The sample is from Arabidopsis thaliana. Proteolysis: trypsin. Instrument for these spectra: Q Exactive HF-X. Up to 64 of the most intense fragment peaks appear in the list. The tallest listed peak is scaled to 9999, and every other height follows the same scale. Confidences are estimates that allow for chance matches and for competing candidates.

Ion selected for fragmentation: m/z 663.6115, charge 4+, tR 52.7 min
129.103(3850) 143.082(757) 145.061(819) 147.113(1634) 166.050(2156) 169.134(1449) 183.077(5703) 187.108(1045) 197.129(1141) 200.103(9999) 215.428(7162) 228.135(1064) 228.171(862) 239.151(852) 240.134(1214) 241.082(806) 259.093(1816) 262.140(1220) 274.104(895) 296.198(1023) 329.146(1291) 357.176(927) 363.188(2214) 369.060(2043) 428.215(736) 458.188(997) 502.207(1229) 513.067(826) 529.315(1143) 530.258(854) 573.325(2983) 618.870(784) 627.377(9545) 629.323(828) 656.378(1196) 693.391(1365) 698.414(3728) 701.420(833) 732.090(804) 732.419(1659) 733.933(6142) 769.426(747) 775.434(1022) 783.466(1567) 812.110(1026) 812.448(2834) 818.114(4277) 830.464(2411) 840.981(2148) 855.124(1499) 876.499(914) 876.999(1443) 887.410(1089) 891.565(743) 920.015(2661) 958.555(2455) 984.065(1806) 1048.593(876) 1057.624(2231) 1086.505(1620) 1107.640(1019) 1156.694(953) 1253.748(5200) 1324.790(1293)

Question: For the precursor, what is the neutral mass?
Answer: 2650.417 Da, where the mass equals 4 times (m/z − 1.00728).

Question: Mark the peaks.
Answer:
y1 +K: 147.11
y2 +D: 262.14
y3 +T: 363.19
y5 +PI: 573.33
y6 +K: 701.42
y7 +E: 830.46
y8 +K: 958.56
y9 +V: 1057.62
y9++: 529.32
y10 +V: 1156.69
y11 +P: 1253.75
y11++: 627.38
y12 +A: 1324.79
y13++ +A: 698.41
y14++ +A: 733.93
y15++ +V: 783.47
y16++ +D: 840.98
y17++ +A: 876.50
y18++ +S: 920.02
y19++ +K: 984.07
y19+++: 656.38
y21+++ +VQ: 732.09
y23+++ +EE: 818.11
b2 +AQ: 200.10
b3 +E: 329.15
b4 +E: 458.19
b10: 1086.51
y1-H2O: 129.10
y7-H2O: 812.45
y11-NH3++: 618.87
b2-NH3: 183.08
internal AA: 143.08
internal PV-CO: 169.13
internal PV: 197.13
internal VQ: 228.14
internal VK: 228.17
internal AAP: 240.13
internal EE-H2O: 241.08
internal EE: 259.09
internal SAD: 274.10
internal PVV: 296.20
internal EVQ: 357.18
y21+++ 13C: 732.42
y17++ 13C: 877.00

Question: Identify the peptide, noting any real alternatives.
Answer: AQEEVQKSADVAAAPVVKEKPITDK
How sure: confident

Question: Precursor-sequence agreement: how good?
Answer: By calculation the m/z is 663.6117, which means an error of -0.3 ppm.

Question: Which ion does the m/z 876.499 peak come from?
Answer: Ion y17++ is the peak at m/z 876.499: the last 17 residues (ADVAAAPVVKEKPITDK), charge 2+.